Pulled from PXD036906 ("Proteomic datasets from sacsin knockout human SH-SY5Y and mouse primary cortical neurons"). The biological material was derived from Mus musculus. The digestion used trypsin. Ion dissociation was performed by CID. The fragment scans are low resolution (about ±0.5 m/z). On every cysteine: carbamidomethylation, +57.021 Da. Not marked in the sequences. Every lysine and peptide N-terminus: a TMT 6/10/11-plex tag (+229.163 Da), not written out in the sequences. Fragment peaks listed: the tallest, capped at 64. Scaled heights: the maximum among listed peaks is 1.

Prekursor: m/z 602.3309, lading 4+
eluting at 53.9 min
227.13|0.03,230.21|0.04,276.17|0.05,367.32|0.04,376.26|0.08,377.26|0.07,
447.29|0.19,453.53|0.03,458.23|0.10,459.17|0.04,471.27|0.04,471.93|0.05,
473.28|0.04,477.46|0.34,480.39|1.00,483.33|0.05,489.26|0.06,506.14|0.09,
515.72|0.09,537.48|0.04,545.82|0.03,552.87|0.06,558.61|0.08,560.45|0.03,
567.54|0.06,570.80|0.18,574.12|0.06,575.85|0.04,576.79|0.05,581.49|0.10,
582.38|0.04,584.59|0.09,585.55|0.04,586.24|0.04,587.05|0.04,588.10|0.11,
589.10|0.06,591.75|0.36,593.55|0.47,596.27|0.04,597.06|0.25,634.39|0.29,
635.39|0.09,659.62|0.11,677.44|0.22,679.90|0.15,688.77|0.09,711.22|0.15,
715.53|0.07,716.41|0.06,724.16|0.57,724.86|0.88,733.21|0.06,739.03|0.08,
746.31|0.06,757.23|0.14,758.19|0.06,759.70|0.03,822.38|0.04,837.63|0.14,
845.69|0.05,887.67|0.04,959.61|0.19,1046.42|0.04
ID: SRPPMPVVVPSAPEVQETTR
Estimated probability: 99%
Modified residues: only the fixed ones; Elemental formula: C102[13C]4H177N28[15N]O32S; Calculated mass: 2405.2940 Da; Mass error: +0.2 ppm; Explained intensity: 38%; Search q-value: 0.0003; Residues the ladder does not order: S1-R2, P3-V9, P10-A12, P13-E14, E17-T18, T19-R20
Marked peaks: 276.17 y2; 473.28 b2; 480.39 y8++; 506.14 y4; 597.06 b9++; 634.39 y5; 635.39 y5 iso1; 679.90 b11-H2O++; 724.86 b12++; 837.63 b14++; 959.61 y8